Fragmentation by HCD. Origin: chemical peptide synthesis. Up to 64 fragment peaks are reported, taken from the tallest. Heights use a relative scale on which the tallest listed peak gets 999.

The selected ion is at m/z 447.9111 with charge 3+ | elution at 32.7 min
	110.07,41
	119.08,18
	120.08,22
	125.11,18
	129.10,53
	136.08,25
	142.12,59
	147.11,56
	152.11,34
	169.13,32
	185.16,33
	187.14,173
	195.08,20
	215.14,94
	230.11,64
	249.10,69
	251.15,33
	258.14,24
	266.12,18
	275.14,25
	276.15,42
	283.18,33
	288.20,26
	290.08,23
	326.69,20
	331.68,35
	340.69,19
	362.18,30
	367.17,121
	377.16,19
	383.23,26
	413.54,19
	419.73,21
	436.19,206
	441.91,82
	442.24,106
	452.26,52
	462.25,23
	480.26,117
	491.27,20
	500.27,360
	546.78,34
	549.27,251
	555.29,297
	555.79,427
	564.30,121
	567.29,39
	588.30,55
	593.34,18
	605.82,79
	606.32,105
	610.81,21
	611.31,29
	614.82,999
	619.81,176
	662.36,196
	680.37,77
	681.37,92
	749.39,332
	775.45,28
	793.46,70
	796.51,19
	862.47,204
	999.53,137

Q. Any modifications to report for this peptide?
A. Reportable modification: yes; carbamidomethylation on C9.

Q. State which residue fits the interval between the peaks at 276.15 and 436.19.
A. The gap is 160.04, which matches cysteine (C) with carbamidomethylation, residue mass 160.03.

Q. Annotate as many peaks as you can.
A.
147.11	y(1)
276.15	y(2)
436.19	y(3)
549.27	y(4)
275.14	y(4)(2+)
662.36	y(5)
331.68	y(5)(2+)
749.39	y(6)
862.47	y(7)
999.53	y(8)
500.27	y(8)(2+)
564.30	y(9)(2+)
614.82	y(10)(2+)
215.14	b(2)
480.26	b(4)
593.34	b(5)
680.37	b(6)
340.69	b(6)(2+)
793.46	b(7)
129.10	y(1)-H2O
258.14	y(2)-H2O
555.29	y(9)-H2O(2+)
555.79	y(9)-NH3(2+)
605.82	y(10)-H2O(2+)
462.25	b(4)-H2O
775.45	b(7)-H2O
187.14	a(2)
452.26	a(4)
441.91	prec-H2O(3+)
230.11	int(TQ)
251.15	int(HL)
266.12	int(QH)
290.08	int(C[Carbamidomethyl]E)
367.17	int(TQH)
110.07	Imm-H
442.24	prec-H2O(3+) iso1
606.32	y(10)-H2O(2+) iso1

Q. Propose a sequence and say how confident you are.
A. LTQHLSLLC[Carbamidomethyl]EK (99%)

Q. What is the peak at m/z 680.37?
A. mz=680.37; ion=b(6); description=the first 6 residues (LTQHLS), charge 1+

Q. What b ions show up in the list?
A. b2, b4, b5, b6 and b7.